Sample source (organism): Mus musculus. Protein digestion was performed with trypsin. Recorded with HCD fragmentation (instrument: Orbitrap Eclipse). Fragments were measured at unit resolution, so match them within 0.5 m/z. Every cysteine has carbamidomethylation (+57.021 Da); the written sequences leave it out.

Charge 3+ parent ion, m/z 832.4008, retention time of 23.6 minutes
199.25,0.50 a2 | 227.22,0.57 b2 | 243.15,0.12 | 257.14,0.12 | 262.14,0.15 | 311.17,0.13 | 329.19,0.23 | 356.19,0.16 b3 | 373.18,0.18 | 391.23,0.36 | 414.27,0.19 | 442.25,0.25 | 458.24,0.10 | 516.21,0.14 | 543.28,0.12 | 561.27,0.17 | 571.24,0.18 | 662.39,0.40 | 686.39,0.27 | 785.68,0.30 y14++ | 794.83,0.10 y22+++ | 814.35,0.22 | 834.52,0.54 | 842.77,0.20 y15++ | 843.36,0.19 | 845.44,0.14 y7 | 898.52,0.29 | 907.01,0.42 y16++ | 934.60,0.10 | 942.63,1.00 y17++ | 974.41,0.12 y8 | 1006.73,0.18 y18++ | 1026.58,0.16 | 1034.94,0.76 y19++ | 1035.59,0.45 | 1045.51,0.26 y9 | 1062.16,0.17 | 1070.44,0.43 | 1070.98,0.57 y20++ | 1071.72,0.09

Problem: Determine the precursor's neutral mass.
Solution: 2494.181 Da, found by subtracting 1.00728 from the m/z and multiplying the difference by 3.

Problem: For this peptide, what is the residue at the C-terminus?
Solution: Arginine (R).

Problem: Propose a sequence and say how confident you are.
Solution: LLEAGQAQDTQASHAEANQQQTR
Assignment confidence: 0.99

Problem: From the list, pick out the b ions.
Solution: b2 and b3.

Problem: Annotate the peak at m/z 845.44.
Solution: m/z 845.44: y7, the last 7 residues (ANQQQTR), charge 1+.

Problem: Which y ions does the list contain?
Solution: y7, y8, y9, y14, y15, y16, y17, y18, y19, y20 and y22.